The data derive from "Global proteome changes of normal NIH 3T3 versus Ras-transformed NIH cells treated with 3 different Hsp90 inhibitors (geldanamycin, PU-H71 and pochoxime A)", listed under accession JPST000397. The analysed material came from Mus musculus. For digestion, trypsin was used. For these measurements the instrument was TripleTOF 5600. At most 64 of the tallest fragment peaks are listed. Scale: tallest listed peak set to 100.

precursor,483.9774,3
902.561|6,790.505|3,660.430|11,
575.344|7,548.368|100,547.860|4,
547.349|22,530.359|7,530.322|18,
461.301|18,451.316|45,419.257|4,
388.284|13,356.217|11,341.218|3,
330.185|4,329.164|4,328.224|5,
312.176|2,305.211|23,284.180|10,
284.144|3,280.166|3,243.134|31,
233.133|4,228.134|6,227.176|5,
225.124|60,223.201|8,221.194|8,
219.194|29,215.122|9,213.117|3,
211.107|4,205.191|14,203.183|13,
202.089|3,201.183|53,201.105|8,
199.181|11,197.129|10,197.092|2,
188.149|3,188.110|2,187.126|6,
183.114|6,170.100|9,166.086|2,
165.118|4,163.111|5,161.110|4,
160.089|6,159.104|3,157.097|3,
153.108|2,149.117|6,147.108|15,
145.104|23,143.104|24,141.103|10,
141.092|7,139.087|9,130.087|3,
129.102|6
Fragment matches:
548.368 → y2
225.124 → b2-H2O
451.316 → y1
243.134 → b2
305.211 → intact tag
356.217 → b3
660.430 → LNK[+304.2054] internal
530.359 → y2-H2O
902.561 → b5
328.224 → a3
547.860 → y4^2
341.218 → LLN internal
First choice: [+42.0106]-SLLNK[+304.2054]PK[+304.2054]
How sure: 0.98
Calculated monoisotopic mass: 1448.9176 Da; Mass error: -5.0 ppm; Intensity explained: 40%; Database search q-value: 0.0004; Residues whose order the peaks leave open: S1-L2, N4-K5